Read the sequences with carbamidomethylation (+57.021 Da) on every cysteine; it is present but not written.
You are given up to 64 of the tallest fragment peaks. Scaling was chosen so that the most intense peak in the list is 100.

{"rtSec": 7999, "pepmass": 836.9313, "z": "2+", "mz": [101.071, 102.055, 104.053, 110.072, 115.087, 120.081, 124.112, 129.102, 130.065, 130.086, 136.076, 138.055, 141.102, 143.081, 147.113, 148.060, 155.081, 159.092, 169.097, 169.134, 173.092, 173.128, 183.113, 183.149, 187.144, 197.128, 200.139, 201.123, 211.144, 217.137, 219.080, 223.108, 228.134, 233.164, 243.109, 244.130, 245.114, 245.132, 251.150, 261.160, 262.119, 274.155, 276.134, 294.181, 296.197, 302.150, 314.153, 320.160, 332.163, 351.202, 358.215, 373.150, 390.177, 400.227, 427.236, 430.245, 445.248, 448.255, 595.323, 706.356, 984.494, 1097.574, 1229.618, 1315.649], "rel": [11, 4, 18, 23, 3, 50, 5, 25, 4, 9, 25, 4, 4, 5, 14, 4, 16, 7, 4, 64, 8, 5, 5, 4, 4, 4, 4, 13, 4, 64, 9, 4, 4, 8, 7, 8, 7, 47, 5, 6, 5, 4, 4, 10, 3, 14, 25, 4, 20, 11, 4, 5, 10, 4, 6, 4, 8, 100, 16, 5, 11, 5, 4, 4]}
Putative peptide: LMLSMLFNQFPGFK (almost certain, 99%)
Monoisotopic mass: 1671.8517 Da; Mass error: -2.2 ppm; Share of listed intensity explained: 71%; Source protein: U1 small nuclear ribonucleoprotein A (SNRPA, P09012); Measured neutral mass: 1671.848 Da; Stretches of unproven order: L1-M2, F7-Q9
Annotation: {"448.255": "y(4)", "217.137": "a(2)", "120.081": "imm. F", "245.132": "b(2)", "129.102": "y(1)-H2O", "314.153": "int MLS-H2O", "332.163": "int MLS", "104.053": "imm. M", "155.081": "int PG", "595.323": "y(5)", "147.113": "y(1)", "302.150": "int FPG", "201.123": "int LS", "351.202": "y(3)", "984.494": "y(8)", "101.071": "imm. Q", "390.177": "int FNQ", "294.181": "y(2)", "130.086": "y(1)-NH3", "219.080": "int SM", "233.164": "int LF-CO", "445.248": "b(4)", "243.109": "int NQ", "261.160": "int LF", "427.236": "b(4)-H2O", "173.128": "int LS-CO", "183.113": "int LS-H2O", "1097.574": "y(9)", "262.119": "int FN", "706.356": "y(6)-NH3", "358.215": "b(3)", "430.245": "y(4)-H2O", "276.134": "int QF", "1315.649": "y(11)"}

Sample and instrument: Species of origin: Homo sapiens. Sample conditions: material: cells; method: Q Exactive LC-MS/MS. Spectra were acquired by HCD fragmentation.